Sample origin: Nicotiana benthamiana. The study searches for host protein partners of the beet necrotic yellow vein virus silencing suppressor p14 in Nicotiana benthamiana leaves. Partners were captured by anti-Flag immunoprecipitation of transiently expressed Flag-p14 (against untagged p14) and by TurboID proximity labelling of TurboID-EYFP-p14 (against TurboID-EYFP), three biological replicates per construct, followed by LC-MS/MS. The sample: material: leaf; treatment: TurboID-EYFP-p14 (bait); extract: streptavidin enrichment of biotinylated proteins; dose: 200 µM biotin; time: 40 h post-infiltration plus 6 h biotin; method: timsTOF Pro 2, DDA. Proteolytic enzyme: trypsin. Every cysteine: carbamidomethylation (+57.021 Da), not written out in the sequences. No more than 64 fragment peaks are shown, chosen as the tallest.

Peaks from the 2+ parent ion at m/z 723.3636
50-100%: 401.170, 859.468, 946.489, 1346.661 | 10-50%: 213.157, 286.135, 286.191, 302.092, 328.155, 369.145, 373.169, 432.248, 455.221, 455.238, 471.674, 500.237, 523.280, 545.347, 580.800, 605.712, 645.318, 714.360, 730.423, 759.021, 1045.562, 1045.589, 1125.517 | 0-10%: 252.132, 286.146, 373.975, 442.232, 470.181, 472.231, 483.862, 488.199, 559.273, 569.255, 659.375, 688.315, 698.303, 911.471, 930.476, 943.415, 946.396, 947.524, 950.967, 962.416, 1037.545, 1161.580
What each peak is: 401.17 is b4 | 1346.66 is y12 | 946.49 is y8 | 859.47 is y7 | 500.24 is b5 | 714.36 is precursor-H2O^2 | 730.42 is y6 | 580.80 is y10^2 | 545.35 is y4 | 645.32 is y11^2 | 286.19 is y2-NH3 | 432.25 is y3 | 286.14 is b3 | 373.17 is a4 | 1045.56 is y9 | 523.28 is y9^2 | 1125.52 is b11-H2O | 659.38 is y5 | 569.26 is b6-H2O | 698.30 is b7-H2O
Shortlist:
  VGEDVSEANLEKR, 99%
Formula: C59H100N18O24
Mass error: -2.2 ppm
Bond coverage: 10 of 12
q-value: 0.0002
Order taken from the database: E11-R13